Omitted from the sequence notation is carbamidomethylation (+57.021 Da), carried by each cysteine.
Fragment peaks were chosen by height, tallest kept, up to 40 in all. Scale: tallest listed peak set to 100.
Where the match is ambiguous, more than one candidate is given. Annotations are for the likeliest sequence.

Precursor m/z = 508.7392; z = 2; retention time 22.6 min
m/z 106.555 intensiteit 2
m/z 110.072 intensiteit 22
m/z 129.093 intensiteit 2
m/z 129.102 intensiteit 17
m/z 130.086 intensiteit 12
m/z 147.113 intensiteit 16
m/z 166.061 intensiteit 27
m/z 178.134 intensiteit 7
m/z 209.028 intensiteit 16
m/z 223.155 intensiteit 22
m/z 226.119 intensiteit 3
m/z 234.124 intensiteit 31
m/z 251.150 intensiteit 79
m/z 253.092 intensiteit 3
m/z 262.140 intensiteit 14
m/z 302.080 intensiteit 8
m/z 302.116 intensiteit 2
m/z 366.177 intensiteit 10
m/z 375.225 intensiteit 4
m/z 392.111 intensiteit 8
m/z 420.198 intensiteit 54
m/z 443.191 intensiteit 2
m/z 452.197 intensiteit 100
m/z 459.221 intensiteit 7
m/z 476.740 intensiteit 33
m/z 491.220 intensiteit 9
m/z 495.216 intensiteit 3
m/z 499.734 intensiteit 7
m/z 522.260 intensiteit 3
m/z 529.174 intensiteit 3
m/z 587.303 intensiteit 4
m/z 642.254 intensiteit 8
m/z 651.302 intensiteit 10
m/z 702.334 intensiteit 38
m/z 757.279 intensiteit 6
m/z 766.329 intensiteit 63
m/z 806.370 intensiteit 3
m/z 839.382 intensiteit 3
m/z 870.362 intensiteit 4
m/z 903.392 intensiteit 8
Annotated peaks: 147.113 (y1 +K) | 262.140 (y2 +D) | 375.225 (y3 +L) | 522.260 (y4 +M[Oxidation]) | 651.302 (y5 +E) | 766.329 (y6 +D) | 903.392 (y7 +H) | 452.197 (y7++) | 251.150 (b2 +LH) | 366.177 (b3 +D) | 495.216 (b4 +E) | 642.254 (b5 +M[Oxidation]) | 870.362 (b7 +LD) | 129.102 (y1-H2O) | 130.086 (y1-NH3) | 587.303 (y5-CH4SO) | 702.334 (y6-CH4SO) | 420.198 (y7-CH4SO++) | 443.191 (y7-H2O++) | 806.370 (b7-CH4SO) | 223.155 (a2) | 476.740 (precursor-CH4SO++) | 499.734 (precursor-H2O++) | 253.092 (int HD) | 392.111 (int DEM[Oxidation]) | 529.174 (int HDEM[Oxidation]) | 110.072 (H immonium)
Top candidate: LHDEM[Oxidation]LDK (prob. 99%)
Calculated mass: 1015.4644 Da
Bond coverage: 7 of 7
Neutral mass: 1015.464 Da

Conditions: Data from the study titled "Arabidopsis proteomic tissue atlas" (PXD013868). Species sampled: Arabidopsis thaliana. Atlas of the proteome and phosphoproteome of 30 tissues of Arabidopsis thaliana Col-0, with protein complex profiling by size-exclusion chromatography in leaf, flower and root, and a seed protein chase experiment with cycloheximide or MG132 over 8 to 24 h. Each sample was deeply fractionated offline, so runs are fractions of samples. Experimental condition: strain: Columbia-0; genotype: wild type. Proteins were digested with trypsin. Fragment spectra were generated by HCD and measured on Q Exactive HF.